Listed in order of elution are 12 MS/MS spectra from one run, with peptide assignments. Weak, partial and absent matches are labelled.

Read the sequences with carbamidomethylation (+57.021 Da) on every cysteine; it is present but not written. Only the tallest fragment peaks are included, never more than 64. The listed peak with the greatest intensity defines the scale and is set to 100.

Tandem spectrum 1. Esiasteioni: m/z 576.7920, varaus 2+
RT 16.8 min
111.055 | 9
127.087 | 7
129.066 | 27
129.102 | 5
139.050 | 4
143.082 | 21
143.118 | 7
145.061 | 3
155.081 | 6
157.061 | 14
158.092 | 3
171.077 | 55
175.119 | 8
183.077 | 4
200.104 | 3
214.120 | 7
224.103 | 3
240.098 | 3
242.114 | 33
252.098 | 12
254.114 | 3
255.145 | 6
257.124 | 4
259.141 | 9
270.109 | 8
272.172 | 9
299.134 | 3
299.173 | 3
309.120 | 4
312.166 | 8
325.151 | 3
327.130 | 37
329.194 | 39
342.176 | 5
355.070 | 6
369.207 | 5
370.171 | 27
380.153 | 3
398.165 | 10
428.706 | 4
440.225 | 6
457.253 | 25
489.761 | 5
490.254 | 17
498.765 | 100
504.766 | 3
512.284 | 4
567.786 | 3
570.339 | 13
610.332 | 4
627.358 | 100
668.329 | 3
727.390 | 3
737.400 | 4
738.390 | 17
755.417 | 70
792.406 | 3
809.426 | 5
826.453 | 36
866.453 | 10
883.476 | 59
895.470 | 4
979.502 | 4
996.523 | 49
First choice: [Formyl]-GSPGAQGLQGPR
ID confidence: 45%
Peak identities: int. PG-CO 127.09, int. GA 129.07, a2 145.06, int. PG 155.08, y1-NH3 158.09, y1 175.12, int. AQ 200.10, a3 242.11, b3-H2O 252.10, y2-NH3 255.15, int. GAQ 257.12, b3 270.11, y2 272.17, a4 299.13, int. QGL 299.17, b4-H2O 309.12, y3-NH3 312.17, b4 327.13, y3 329.19, a5 370.17, b5-H2O 380.15, b5 398.17, y4-NH3 440.23, y4 457.25, precursor-H2O^2 567.79, y5 570.34, y6-NH3 610.33, y6 627.36, y7-NH3 738.39, y7 755.42, y8-NH3 809.43, y8 826.45, y9-NH3 866.45, y9 883.48

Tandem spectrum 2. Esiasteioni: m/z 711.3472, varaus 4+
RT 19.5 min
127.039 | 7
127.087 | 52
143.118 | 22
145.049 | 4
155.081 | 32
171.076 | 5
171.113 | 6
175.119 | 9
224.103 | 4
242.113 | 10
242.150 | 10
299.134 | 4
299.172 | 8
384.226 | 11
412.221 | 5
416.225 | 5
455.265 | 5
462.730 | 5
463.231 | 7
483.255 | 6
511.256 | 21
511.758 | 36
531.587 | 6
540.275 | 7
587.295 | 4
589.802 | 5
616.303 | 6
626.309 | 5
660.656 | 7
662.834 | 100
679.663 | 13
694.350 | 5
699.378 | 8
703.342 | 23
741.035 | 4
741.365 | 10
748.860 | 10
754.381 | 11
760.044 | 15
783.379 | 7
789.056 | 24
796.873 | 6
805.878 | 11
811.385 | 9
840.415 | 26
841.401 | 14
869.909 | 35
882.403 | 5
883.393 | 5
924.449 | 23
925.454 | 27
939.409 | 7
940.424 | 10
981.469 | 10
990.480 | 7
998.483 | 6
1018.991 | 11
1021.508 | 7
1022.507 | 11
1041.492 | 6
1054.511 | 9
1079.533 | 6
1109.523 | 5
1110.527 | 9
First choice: GAP[Oxidation]GIP[Oxidation]GSP[Oxidation]GSRGDP[Oxidation]GIGVAGPP[Oxidation]GPSGPPGDK
ID confidence: 35%
Peak identities: b3-H2O 224.10, b3 242.11, b4 299.13, a5 384.23, b5 412.22, y4 416.23, y10^2 462.73, y11^2 511.26, y14-NH3^2 616.30, y8 754.38, y9 811.39, y10 924.45, y11 1021.51, y23-NH3^2 1022.51

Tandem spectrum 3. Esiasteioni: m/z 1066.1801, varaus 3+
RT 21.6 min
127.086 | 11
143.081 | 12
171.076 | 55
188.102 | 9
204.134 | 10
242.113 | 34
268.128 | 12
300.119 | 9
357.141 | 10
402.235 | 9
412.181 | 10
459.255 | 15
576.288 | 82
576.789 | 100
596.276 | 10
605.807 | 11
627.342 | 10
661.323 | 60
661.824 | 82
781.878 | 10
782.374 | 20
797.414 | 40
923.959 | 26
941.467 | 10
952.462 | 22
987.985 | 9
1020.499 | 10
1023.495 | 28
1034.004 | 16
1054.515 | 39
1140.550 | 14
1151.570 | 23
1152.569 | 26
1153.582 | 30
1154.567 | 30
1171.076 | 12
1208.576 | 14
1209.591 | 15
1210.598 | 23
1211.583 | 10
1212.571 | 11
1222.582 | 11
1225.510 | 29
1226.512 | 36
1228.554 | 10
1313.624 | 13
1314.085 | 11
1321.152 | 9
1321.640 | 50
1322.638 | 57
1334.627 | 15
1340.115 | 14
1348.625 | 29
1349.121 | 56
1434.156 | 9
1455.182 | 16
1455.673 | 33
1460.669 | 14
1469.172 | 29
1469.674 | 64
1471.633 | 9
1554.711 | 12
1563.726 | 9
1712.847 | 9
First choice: GAP[Oxidation]GEKGEGGPP[Oxidation]GVAGPP[Oxidation]GGSGPAGP[Oxidation]P[Oxidation]GPQGVKGER
ID confidence: 15%
Not ruled out: GAP[Oxidation]GEKGEGGPP[Oxidation]GVAGPP[Oxidation]GGSGPAGPP[Oxidation]GP[Oxidation]QGVKGER - 15%
Peak identities, assuming the first: b3 242.11, b7-NH3 596.28, y12^2 605.81, y17-NH3^2 781.88, y20^2 923.96, y21^2 952.46, y22^2 987.99, y34^3 1023.50, y11 1153.58, y26^2 1171.08, y12 1210.60, b29^2 1212.57, b14 1222.58, y30^2 1321.15, y33-NH3^2 1469.67

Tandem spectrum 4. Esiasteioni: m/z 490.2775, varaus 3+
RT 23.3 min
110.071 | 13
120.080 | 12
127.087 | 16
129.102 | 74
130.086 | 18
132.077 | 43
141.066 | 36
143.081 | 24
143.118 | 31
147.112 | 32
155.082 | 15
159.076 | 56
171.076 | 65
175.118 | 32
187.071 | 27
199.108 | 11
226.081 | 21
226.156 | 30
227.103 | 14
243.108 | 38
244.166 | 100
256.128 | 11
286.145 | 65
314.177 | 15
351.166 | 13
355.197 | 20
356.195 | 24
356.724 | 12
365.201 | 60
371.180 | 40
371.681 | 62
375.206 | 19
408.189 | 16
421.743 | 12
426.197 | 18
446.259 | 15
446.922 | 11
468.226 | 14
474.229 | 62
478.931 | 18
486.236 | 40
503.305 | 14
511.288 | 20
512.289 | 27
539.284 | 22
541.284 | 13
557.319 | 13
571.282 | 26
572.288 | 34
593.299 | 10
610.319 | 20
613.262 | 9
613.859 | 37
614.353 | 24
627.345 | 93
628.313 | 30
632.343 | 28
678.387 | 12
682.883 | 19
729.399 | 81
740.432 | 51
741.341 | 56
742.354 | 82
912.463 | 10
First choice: NQLK[Methyl]ELPEKMPK
ID confidence: 75%
Not ruled out: NQLKE[Methyl]LPEKMPK - 10%
Peak identities, assuming the first: y1-H2O 129.10, y1-NH3 130.09, y1 147.11, b2-NH3 226.08, y2-H2O 226.16, b2 243.11, y2 244.17, b5^2 314.18, int. PEK 355.20, b3 356.20, y6^2 365.20, y3 375.21, y7^2 421.74, int. PEKM 486.24, y4 503.31, y9^2 557.32, b5-NH3 610.32, y10^2 613.86, b5 627.35, y5 632.34, y6 729.40, b6 740.43

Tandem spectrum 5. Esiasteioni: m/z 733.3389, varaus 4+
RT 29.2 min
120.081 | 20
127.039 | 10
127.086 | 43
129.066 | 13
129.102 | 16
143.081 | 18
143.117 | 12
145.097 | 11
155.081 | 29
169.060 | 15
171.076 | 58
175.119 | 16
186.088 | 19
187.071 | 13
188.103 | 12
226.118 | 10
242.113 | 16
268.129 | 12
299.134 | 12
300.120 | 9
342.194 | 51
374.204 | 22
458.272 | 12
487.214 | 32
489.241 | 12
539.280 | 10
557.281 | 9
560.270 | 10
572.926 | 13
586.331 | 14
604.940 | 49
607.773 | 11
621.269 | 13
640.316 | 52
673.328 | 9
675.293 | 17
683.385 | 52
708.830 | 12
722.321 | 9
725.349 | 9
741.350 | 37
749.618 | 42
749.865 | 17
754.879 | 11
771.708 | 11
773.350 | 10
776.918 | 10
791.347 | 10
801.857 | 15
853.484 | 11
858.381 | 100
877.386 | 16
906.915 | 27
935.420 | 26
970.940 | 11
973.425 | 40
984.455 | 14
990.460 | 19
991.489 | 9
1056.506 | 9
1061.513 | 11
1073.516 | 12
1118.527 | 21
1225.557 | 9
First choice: GP[Oxidation]PGPMGPP[Oxidation]GLAGPP[Oxidation]GESGREGAP[Oxidation]GAEGSP[Oxidation]GR
ID confidence: 15%
Not ruled out: GPP[Oxidation]GPMGP[Oxidation]PGLAGPP[Oxidation]GESGREGAP[Oxidation]GAEGSP[Oxidation]GR - 15%
Peak identities, assuming the first: a2 143.08, b2 171.08, y1 175.12, int. AGP 226.12, int. GAP[Oxidation] 242.11, b3 268.13, int. GAP[Oxidation]G 299.13, int. P[Oxidation]GE 300.12, y5 489.24, y19^3 604.94, y15^2 708.83, y16^2 773.35, y17^2 801.86, y18^2 858.38, b10 877.39, y19^2 906.92, y20^2 935.42, y21^2 970.94, b11 990.46, b12 1061.51, b13 1118.53

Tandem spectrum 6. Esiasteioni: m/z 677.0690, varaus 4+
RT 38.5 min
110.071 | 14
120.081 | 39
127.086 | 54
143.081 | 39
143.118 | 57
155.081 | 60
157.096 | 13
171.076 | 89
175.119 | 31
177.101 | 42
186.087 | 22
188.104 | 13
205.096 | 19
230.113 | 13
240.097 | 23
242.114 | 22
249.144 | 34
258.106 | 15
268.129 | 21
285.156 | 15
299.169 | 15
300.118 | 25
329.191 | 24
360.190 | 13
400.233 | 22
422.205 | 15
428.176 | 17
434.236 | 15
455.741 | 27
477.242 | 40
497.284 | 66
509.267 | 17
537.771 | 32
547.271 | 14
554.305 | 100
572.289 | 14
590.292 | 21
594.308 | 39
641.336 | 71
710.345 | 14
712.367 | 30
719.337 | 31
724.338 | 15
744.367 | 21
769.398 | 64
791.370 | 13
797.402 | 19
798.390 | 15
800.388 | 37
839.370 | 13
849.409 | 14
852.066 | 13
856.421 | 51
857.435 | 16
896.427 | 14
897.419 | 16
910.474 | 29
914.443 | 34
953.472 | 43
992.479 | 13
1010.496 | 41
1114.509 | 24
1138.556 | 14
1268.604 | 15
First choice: GFSGLQGPP[Oxidation]GPP[Oxidation]GSP[Oxidation]GEQGPSGASGPAGPR
ID confidence: 65%
Peak identities: imm F 120.08, int. GP-CO 127.09, int. P[Oxidation]G-CO 143.08, int. GP 155.08, int. P[Oxidation]G 171.08, y1 175.12, a2 177.10, int. QG 186.09, b2 205.10, int. EQ-CO 230.11, int. EQ-H2O 240.10, int. GPS 242.11, y5^2 249.14, int. EQ 258.11, int. GPP[Oxidation] 268.13, int. GLQ 299.17, int. P[Oxidation]GE 300.12, y3 329.19, y4 400.23, int. P[Oxidation]GEQ 428.18, y11^2 477.24, y5 497.28, y6 554.31, b6-H2O 572.29, b6 590.29, y7 641.34, y16-H2O^2 710.35, y8 712.37, y16^2 719.34, b8 744.37, y9 769.40, y18^2 791.37, y19-NH3^2 839.37, y10 856.42, y20^2 896.43, b10-NH3 897.42, b10 914.44, y11 953.47, y12-H2O 992.48, y12 1010.50, y13 1138.56, b14 1268.60

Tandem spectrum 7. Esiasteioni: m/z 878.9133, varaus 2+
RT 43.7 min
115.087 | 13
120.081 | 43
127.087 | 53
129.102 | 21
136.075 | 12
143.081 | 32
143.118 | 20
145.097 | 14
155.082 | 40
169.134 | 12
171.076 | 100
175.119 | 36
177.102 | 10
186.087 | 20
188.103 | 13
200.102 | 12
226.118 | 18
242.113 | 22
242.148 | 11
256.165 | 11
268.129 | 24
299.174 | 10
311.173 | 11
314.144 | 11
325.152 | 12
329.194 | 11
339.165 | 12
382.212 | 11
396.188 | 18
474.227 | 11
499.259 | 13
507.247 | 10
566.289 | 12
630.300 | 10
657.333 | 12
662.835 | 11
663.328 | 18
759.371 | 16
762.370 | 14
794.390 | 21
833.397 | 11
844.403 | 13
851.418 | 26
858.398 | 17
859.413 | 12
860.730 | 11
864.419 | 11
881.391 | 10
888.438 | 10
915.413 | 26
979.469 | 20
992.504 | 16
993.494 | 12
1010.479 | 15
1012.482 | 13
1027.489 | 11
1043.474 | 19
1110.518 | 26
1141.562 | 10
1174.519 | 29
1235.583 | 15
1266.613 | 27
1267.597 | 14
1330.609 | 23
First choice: GGAQLGVMQGPMGPM[Oxidation]GPR
ID confidence: 50%
Not ruled out: GGAQLGVMQGPMGP[Oxidation]MGPR - 30%
Peak identities, assuming the first: y1 175.12, b3 186.09, int. QLG 299.17, b4 314.14, y3 329.19, b7-NH3 566.29, y6 630.30, y9-CH4SO 851.42, y8 858.40, y9 915.41, b11-NH3 979.47, y10 1043.47, b12-NH3 1110.52, y11 1174.52, y13-CH4SO 1266.61, y13 1330.61

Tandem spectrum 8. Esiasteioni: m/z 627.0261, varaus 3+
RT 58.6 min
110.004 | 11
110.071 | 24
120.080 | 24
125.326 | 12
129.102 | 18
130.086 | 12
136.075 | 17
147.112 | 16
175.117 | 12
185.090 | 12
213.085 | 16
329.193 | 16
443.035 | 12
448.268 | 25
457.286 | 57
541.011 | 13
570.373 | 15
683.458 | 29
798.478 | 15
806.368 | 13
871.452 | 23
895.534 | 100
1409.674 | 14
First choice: LPSTATSVNIPDLLPGRK
ID confidence: 90%
Peak identities: y1-H2O 129.10, y1-NH3 130.09, y1 147.11, int. PS 185.09, int. PD 213.09, y8^2 448.27, y4 457.29, y5 570.37, y6 683.46, y7 798.48, b9 871.45, y8 895.53

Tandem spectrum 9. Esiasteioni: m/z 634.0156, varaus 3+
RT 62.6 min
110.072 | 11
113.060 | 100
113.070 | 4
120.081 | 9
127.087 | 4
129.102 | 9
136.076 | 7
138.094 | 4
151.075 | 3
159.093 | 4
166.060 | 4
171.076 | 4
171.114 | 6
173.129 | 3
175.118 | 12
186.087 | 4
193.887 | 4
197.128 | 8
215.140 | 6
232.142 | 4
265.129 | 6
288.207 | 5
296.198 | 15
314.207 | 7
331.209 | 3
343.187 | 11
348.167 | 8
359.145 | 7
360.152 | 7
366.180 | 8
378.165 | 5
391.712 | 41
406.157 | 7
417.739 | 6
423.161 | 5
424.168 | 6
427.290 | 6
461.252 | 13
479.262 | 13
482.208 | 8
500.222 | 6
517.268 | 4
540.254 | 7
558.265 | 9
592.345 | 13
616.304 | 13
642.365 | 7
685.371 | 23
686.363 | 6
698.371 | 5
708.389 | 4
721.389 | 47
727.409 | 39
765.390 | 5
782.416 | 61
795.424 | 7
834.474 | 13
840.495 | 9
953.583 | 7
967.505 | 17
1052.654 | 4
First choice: [Formyl]-HVTIIELVGQPPQEVGR
ID confidence: 90%
Peak identities: imm H 110.07, b1 166.06, y1 175.12, int. GQ 186.09, int. TI-H2O 197.13, int. TI 215.14, y2 232.14, b2 265.13, int. VTI-H2O 296.20, int. VTI 314.21, y3 331.21, y6^2 343.19, b3-H2O 348.17, b3 366.18, y7^2 391.71, b7^2 417.74, int. VTII 427.29, b4-H2O 461.25, b4 479.26, b5 592.35, y6 685.37, b6 721.39, y7-NH3 765.39, y7 782.42, b7 834.47, y9 967.51

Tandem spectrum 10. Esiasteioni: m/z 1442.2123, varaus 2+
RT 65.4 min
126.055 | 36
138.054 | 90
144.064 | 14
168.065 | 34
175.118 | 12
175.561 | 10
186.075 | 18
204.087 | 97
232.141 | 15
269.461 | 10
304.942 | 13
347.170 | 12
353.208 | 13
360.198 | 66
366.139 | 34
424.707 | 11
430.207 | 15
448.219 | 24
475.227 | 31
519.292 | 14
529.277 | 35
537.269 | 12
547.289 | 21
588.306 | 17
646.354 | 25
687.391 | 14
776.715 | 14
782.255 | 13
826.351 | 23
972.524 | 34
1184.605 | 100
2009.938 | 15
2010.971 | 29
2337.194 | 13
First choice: AFQTVVLDPEGDAQIDPN[Deamidated]WVVLN[Deamidated]QGR
ID confidence: 95%
Peak identities: y1 175.12, y2 232.14, b3 347.17, y3 360.20, b4-H2O 430.21, b4 448.22, y4 475.23, a5 519.29, b5-H2O 529.28, b5 547.29, y5 588.31, b6 646.35, y6 687.39, y8 972.52, y10 1184.61, y18 2009.94

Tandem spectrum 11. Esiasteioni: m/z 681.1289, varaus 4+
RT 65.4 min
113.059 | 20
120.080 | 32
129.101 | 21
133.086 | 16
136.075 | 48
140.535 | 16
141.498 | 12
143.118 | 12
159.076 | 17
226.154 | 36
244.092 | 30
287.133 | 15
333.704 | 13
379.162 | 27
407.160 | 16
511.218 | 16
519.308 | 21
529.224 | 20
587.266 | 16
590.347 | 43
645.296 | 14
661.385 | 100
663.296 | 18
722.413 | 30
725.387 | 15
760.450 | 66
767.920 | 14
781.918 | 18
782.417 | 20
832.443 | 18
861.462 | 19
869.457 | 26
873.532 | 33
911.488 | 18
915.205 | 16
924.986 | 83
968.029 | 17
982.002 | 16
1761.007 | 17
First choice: DAGYPK[Methyl]PIFKGFGGLTGQIVAALSTAK
ID confidence: 20%
Not ruled out: DAGYPKPIFK[Methyl]GFGGLTGQIVAALSTAK - 20%
Peak identities, assuming the first: imm F 120.08, y1-H2O 129.10, imm Y 136.08, a2 159.08, b3 244.09, int. TGQ 287.13, a4 379.16, b4 407.16, y5 519.31, y6 590.35, y7 661.39, b14^2 725.39, y8 760.45, b15^2 781.92, b15^2 iso1 782.42, b16^2 832.44, y9 873.53, b18^2 924.99

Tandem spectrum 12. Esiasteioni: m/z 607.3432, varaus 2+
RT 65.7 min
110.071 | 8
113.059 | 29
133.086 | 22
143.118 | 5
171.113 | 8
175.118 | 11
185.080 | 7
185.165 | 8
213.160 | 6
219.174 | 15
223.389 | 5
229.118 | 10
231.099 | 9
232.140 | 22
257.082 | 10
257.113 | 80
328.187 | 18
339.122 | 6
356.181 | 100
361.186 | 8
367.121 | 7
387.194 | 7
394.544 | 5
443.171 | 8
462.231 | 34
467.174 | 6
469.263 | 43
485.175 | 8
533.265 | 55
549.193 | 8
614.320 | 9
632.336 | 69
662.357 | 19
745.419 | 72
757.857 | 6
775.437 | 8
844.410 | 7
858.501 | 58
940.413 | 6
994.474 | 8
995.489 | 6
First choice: [Formyl]-EVVLLVATEGR
ID confidence: 90%
Peak identities: int. VA-CO 143.12, int. VA 171.11, y1 175.12, int. VL-CO 185.17, int. VL 213.16, a2 229.12, int. TE 231.10, y2 232.14, b2 257.11, a3 328.19, b3 356.18, y3 361.19, y4 462.23, b4 469.26, y5 533.27, y6-H2O 614.32, y6 632.34, y7 745.42, y8 858.50

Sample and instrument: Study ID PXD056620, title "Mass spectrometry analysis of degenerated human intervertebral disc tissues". Sample origin: Homo sapiens. Degenerated human intervertebral disc tissues from patients undergoing surgery for low back pain were graded histologically as mild or severe degeneration. Label-free proteomics compared protein abundance between the two groups, with matched plasma also analysed. FFPE sections lysed in SDS/TEAB, sonicated, S-Trap trypsin digestion, R3 desalting; nanoLC (UltiMate 3000) on Q Exactive HF Orbitrap, DDA, label-free. Conditions of this sample: material: intervertebral disc; clinical group: degenerative disc disease. Proteolytic enzyme: trypsin. For these measurements the instrument was Q Exactive HF and fragmentation was done by HCD.